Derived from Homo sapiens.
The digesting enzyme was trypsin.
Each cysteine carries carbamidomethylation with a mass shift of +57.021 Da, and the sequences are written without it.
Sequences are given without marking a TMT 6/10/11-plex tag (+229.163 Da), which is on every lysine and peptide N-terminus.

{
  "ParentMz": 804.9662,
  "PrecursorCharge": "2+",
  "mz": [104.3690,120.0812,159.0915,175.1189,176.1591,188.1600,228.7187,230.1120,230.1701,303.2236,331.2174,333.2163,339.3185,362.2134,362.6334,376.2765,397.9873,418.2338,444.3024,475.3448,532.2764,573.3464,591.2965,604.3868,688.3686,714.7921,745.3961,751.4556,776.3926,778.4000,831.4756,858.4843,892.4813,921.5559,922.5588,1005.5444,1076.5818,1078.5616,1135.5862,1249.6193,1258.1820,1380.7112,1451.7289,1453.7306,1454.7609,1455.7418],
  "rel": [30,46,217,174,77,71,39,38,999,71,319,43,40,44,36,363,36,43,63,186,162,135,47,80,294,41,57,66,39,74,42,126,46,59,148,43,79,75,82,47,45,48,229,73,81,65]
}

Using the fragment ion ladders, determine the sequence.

With a charge of 2+, the precursor at m/z 804.9662 amounts to 1607.918 Da as a neutral molecule.

Reading from the C-terminal end, the y series starts at water plus a proton (19.018):
y1 376.2765: +357.2587 = K(+229.16)
y2 475.3448: +99.0683 = V
y3 604.3868: +129.0420 = E
y4 751.4556: +147.0688 = F
y6 921.5559: +170.1003 = a gap that may be A + V, or G + L/I (this step gives no order)
The gap from the last y ion to the whole peptide (MH+) is 687.37, which corresponds to a gap, left open

b ions read from the N-terminal end; the starting point is a proton (1.007):
b1 331.2174: +330.2101 = T with the terminal +229.16
b2 444.3024: +113.0850 = L/I
b3 573.3464: +129.0440 = E
b4 688.3686: +115.0222 = D
b5 745.3961: +57.0275 = G
b6 858.4843: +113.0882 = L/I
b7 1005.5444: +147.0601 = F
Gap from the last b ion to MH+ - H2O: 585.37 = a gap, left open

The match is the peptide TIEDGIFEVK. Its calculated mass is 1607.918 Da. Note that the steps do not separate L from I.

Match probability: 0.99
Peak annotations:
230.1701,intact tag
376.2765,y1
331.2174,b1
688.3686,b4
475.3448,y2
573.3464,b3
858.4843,b6
604.3868,y3
303.2236,a1
751.4556,y4
444.3024,b2
921.5559,y6
745.3961,b5
120.0812,immonium F
1005.5444,b7